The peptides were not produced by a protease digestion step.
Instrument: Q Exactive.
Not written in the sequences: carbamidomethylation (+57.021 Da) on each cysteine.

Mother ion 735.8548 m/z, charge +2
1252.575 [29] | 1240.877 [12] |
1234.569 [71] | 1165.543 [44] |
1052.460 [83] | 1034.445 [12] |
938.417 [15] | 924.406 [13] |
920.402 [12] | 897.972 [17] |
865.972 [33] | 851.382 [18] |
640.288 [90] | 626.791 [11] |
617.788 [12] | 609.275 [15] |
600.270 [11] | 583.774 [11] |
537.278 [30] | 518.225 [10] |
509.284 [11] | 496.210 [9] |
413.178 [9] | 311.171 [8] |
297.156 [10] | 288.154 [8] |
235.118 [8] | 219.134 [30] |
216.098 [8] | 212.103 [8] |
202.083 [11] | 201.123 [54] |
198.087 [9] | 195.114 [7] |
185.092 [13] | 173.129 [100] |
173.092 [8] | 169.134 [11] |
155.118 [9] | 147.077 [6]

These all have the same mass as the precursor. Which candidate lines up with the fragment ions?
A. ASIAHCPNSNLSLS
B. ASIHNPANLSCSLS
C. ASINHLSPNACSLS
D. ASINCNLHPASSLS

A fits best. Matched ions (b and y): 8 for A, 6 for B, 5 for C and 5 for D.

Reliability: firm, 99%
Peak identities: 219.134 = y2+ | 640.288 = b6+ | 851.382 = b8+ | 938.417 = b9+ | 1052.460 = b10+ | 1165.543 = b11+ | 1252.575 = b12+ | 626.791 = b12++ | 201.123 = y2-H2O+ | 288.154 = y3-H2O+ | 920.402 = b9-H2O+ | 1034.445 = b10-H2O+ | 518.225 = b10-NH3++ | 1234.569 = b12-H2O+ | 617.788 = b12-H2O++ | 202.083 = int(NS) | 212.103 = int(PN) | 413.178 = int(PNSN)